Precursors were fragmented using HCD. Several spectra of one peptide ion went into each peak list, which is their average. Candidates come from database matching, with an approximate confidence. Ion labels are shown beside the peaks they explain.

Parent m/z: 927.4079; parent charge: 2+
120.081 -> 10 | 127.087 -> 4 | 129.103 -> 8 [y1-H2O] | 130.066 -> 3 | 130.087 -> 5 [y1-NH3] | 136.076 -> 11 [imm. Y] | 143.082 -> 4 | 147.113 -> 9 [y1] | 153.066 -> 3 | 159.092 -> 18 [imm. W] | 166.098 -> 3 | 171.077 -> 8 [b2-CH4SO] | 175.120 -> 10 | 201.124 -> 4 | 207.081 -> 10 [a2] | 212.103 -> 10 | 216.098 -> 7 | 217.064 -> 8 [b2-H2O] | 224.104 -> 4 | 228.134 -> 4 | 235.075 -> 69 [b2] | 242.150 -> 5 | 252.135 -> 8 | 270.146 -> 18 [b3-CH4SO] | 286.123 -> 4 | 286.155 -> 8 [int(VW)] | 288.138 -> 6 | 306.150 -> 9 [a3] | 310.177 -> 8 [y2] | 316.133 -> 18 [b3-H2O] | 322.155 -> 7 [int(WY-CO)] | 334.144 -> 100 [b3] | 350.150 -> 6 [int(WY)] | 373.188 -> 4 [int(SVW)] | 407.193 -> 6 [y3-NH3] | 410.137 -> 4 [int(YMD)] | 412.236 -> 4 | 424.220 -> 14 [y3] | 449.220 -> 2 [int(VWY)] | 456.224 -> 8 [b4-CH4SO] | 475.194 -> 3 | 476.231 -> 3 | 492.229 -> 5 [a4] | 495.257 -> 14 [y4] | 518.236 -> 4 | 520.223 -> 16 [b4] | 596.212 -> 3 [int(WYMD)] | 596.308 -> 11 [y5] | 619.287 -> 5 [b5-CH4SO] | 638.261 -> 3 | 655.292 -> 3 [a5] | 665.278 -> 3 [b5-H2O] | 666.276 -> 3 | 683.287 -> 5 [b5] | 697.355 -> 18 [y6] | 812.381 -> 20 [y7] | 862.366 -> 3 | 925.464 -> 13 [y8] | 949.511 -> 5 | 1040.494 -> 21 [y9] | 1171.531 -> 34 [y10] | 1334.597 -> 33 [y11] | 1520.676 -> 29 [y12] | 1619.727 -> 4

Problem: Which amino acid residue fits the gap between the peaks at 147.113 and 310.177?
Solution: The interval measures 163.064 and matches tyrosine (Y), residue mass 163.063.

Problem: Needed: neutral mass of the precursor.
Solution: Taking the proton mass 1.00728 off the m/z and then multiplying by 2 gives 1852.801 Da.

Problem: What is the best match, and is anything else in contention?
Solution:
  M(+15.99)SVWYMDIDTTANYK [99%]